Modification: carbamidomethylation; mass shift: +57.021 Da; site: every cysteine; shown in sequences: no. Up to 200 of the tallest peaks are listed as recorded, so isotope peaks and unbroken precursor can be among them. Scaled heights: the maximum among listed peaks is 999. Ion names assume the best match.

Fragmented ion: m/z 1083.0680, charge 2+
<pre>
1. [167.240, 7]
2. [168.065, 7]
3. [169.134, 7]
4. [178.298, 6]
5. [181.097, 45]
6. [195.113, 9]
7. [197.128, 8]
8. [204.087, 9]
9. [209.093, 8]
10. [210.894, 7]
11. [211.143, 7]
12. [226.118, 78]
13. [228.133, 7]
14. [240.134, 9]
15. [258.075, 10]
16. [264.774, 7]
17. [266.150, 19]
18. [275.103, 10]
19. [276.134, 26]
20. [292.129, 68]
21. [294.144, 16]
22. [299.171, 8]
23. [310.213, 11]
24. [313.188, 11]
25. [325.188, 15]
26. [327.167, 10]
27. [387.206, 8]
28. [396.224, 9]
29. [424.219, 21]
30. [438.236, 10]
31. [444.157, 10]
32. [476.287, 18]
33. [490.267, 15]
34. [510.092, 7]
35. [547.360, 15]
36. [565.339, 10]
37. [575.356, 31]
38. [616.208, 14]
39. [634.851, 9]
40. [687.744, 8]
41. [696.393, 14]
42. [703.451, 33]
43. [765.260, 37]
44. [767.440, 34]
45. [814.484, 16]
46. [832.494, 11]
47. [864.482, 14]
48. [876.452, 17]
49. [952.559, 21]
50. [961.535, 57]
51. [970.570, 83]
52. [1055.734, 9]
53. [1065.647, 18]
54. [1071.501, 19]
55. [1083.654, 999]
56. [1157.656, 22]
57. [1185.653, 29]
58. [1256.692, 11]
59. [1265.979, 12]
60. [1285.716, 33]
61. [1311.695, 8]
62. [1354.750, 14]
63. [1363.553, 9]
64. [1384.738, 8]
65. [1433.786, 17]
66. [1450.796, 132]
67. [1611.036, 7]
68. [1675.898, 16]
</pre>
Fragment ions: y2 +QF (294.144); y4 +PV (490.267); y7 +KEE (876.452); y10 +PIV (1185.653); y11 +A (1256.692); y13 +PP (1450.796); b2 +YQ (292.129); y2-H2O (276.134); b2-NH3 (275.103); PPA internal (266.150); PIV internal (310.213); PVQ internal (325.188); QPT internal (327.167); QPTP internal (424.219); PPAPI internal (476.287); PPAPIV internal (575.356); PIVKEE internal (696.393)
Match: YQPTPQPPAPIVKEEPVQF [strong]
Modified residues: none
Explained intensity: 20%
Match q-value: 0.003
Species: Caenorhabditis elegans
Neutral mass: 2164.121 Da

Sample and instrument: The sample was sourced from Caenorhabditis elegans. Conditions of this sample: strain: syp-4::ha(ie29); gfp::cosa-1(meIs8); genotype: HA-tagged SYP-4, GFP-tagged COSA-1; material: meiotic nuclei from germline; time: young adult (48 hours after L1); medium: peptone-enriched nematode growth medium with E. coli OP50; treatment: bait: anti-HA antibody (SYP-4::HA); extract: anti-HA immunoprecipitation, in-gel digestion. Digestion: chymotrypsin.